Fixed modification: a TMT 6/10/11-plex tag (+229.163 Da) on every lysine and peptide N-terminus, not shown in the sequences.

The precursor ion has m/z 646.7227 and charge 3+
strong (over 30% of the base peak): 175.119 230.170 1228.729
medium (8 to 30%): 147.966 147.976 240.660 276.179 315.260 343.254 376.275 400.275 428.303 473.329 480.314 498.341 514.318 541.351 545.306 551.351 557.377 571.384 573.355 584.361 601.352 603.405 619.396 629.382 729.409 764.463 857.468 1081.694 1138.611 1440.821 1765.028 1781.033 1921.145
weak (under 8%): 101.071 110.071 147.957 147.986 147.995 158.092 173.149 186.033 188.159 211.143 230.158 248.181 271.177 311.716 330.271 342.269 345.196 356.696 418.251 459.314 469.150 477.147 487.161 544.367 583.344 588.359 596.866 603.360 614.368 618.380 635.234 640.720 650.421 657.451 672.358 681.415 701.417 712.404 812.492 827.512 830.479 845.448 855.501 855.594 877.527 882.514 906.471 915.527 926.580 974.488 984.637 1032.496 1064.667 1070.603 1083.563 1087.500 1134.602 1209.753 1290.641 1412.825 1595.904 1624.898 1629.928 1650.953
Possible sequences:
1) LGNSQQPEKPLIR, 0.99
Molecular formula: C80[13C]8H150N22[15N]2O24
Bond coverage: 11 of 12
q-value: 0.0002
Fragment ions: 101.071 = imm. Q; 158.092 = y1-NH3+; 175.119 = y1+; 230.170 = intact tag; 271.177 = y2-NH3+; 315.260 = a1+; 343.254 = b1+; 400.275 = b2+; 428.303 = y5++; 498.341 = y4+; 514.318 = b3+; 541.351 = y7++; 573.355 = a4+; 583.344 = b4-H2O+; 584.361 = internal-PEK; 596.866 = y8-NH3++; 601.352 = b4+; 640.720 = precursor-H2O+++; 681.415 = internal-PEKP; 701.417 = a5+; 712.404 = b9-NH3++; 729.409 = b5+; 855.594 = y5+; 857.468 = b6+; 984.637 = y6+; 1064.667 = y7-NH3+; 1081.694 = y7+; 1083.563 = b8+; 1209.753 = y8+; 1412.825 = a9+; 1440.821 = b9+; 1595.904 = y12+; 1650.953 = b11+

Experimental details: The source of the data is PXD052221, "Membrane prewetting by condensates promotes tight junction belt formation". Taxon: Canis lupus familiaris. Sample details: strain: MDCK-II. Peptides were generated by digestion with trypsin. Instrument for these spectra: Orbitrap Fusion Lumos.